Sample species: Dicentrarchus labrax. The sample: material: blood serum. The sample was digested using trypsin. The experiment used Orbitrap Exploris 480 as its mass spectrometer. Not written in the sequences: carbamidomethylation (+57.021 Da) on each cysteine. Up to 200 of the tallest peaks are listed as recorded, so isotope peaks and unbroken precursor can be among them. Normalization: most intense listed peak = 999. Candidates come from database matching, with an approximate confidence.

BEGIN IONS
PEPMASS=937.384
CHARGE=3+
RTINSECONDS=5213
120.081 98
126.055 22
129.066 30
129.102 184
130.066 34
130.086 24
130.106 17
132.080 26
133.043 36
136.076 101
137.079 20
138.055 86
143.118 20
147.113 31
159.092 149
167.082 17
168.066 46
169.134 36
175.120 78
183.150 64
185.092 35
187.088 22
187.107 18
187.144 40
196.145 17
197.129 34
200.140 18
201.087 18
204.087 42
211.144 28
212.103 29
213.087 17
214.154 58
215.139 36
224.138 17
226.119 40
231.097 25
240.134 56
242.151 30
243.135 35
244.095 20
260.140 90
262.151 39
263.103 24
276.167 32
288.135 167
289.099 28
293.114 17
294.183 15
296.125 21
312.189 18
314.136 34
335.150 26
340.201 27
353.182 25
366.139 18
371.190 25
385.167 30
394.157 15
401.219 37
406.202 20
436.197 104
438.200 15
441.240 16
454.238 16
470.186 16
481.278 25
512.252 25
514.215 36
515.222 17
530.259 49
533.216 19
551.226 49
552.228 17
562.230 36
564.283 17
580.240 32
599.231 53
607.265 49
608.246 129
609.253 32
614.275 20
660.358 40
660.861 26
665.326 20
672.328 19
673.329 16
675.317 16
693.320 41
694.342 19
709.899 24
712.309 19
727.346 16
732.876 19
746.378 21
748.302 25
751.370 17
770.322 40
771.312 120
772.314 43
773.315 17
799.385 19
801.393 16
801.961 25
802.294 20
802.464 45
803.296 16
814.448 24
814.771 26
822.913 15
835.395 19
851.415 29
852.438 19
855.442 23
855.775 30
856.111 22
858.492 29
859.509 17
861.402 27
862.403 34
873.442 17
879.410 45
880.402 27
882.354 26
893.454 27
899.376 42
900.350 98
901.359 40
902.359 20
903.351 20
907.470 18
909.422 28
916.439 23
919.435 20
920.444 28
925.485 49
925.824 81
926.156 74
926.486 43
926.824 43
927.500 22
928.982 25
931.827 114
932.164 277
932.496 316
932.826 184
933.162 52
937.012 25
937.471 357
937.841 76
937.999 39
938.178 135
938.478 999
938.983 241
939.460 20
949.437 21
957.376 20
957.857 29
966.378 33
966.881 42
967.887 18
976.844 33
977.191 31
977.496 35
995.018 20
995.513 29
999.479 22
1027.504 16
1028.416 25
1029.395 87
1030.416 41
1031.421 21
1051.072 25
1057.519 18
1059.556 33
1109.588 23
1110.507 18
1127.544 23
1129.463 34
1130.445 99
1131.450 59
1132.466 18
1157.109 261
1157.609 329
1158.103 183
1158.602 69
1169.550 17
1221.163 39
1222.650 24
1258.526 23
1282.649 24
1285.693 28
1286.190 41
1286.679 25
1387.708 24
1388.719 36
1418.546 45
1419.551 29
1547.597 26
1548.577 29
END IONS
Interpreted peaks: 133.043 -> imm. C(cam); 136.076 -> imm. Y; 137.079 -> imm. Y iso1; 159.092 -> imm. W; 175.120 -> y1; 260.140 -> a2; 288.135 -> b2; 296.125 -> int. PSE-18; 314.136 -> int. PSE; 335.150 -> y2; 401.219 -> b3; 436.197 -> y3; 512.252 -> b4-18; 514.215 -> int. PSEAE; 515.222 -> int. PSEAE iso1; 530.259 -> b4; 533.216 -> y4-18; 551.226 -> y4; 552.228 -> y4 iso1; 608.246 -> y5; 609.253 -> y5 iso1; 675.317 -> b5-18; 693.320 -> b5; 771.312 -> y6; 772.314 -> y6 iso1; 773.315 -> y6 iso2; 851.415 -> a6; 861.402 -> b6-18; 879.410 -> b6; 882.354 -> y7-18; 900.350 -> y7; 901.359 -> y7 iso1; 902.359 -> y7 iso2; 957.376 -> y16-18^2; 957.857 -> y16-17^2; 966.378 -> y16^2; 966.881 -> y16^2 iso1; 1029.395 -> y8; 1130.445 -> y9; 1131.450 -> y9 iso1; 1418.546 -> y11; 1419.551 -> y11 iso1; 1547.597 -> y12
Putative peptide: TWIEYWPSEAECQTEEYGN(+0.98)TCR
Assignment confidence: near certain, 99%
Elemental formula: C121H168N30O44S2
Theoretical neutral mass: 2809.1272 Da
Matched intensity: 22%
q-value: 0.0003
Observed mass: 2809.130 Da